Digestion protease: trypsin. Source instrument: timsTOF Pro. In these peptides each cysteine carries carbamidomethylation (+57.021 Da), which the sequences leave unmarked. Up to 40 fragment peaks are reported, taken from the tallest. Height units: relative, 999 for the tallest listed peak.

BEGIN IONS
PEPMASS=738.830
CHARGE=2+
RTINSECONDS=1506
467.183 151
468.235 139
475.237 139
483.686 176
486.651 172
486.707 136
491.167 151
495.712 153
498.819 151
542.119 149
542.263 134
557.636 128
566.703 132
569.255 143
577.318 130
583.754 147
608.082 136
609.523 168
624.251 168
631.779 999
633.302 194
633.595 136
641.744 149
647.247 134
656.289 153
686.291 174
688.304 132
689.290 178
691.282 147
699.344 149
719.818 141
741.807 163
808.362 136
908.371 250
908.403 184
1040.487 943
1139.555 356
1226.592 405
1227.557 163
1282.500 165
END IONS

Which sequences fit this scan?
VDPQESGMASNWR
Conf.: very high, 99%

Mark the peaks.
475.24,y3
633.30,y5
908.40,y8
631.78,y11 2+
689.29,y12 2+
569.26,b5
656.29,b6

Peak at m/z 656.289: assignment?
The ion observed at m/z 656.289 is b6. It represents the first 6 residues (VDPQES), charge 1+.

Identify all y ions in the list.
y3, y5, y8, y11 and y12.

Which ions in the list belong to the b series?
b5 and b6.

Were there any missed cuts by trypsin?
No.